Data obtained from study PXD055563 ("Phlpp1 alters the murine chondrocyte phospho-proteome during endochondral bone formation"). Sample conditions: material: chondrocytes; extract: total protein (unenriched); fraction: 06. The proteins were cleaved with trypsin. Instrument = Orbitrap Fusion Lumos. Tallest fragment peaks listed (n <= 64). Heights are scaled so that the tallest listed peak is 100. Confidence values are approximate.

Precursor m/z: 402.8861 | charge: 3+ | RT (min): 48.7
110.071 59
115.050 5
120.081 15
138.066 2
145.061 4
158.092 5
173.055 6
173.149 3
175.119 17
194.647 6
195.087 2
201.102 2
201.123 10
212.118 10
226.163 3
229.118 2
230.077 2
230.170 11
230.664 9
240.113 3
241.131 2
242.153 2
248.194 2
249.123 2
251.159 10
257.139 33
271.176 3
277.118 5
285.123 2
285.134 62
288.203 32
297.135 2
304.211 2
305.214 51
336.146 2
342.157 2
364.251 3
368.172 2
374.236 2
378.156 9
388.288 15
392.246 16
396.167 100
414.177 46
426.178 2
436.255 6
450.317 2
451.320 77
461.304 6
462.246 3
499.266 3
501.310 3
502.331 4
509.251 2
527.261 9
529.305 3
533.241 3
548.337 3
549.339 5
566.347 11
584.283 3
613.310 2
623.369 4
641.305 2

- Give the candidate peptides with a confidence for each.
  {"HFELGGDK(+304.21)": "99%"}

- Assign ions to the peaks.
  imm H	110.07
int. GG	115.05
imm F	120.08
int. GD-28	145.06
int. GD	173.06
y1(2+)	226.16
int. GGD	230.08
int. FE-28	249.12
a2	257.14
int. FE	277.12
b2	285.13
cleaved tag	305.21
b3-18	396.17
b3	414.18
y1	451.32
a4	499.27
b4-18	509.25
b4	527.26
y2-18	548.34
y2	566.35
b5	584.28
a6	613.31
y3	623.37
b6	641.31